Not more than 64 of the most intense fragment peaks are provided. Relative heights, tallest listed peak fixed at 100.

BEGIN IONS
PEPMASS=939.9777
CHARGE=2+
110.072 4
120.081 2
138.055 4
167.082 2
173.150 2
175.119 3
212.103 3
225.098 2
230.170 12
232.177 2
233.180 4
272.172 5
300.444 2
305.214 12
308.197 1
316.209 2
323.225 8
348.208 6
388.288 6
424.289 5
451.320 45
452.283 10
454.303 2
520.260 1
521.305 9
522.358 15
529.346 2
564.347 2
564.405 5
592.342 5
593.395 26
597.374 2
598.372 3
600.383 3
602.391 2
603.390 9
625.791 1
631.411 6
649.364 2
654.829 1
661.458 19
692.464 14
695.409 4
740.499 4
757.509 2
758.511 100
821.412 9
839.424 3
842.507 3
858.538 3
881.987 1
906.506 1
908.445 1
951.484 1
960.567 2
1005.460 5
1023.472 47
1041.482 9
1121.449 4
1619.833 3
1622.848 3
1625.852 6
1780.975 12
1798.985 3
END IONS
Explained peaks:
y1 +K[TMTpro]	451.320
y2 +L	564.405
y3 +P	661.458
y4 +P	758.511
y6 +SD	960.567
b1 +[TMTpro]-F	452.283
b8	1121.449
y4-H2O	740.499
b2-H3PO4	521.305
b3-H3PO4	592.342
b4-H3PO4	649.364
b6-H3PO4	821.412
b7-H3PO4	908.445
b8-H3PO4	1023.472
a1	424.289
internal PPL	308.197
imm F	120.081
whole tag	305.214
Top candidate: [TMTpro]-FS[Phospho]AGGDSDPPLK[TMTpro]
Estimated confidence: 99%
PTMs: a TMTpro tag on the N-terminus, phosphorylation on S2 and a TMTpro tag on K12
Monoisotopic mass: 1877.9421 Da
Bonds covered: 6 of 11
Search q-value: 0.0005
Species: Homo sapiens

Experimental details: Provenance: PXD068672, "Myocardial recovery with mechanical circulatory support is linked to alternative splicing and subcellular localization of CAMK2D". The sample was prepared from Homo sapiens. Recorded for this sample: material: left ventricular myocardium. Proteolytic enzyme: trypsin. Mass spectrometer: Q Exactive HF-X. Multiply charged fragments may be listed at their singly charged m/z, since the data were charge-deconvoluted.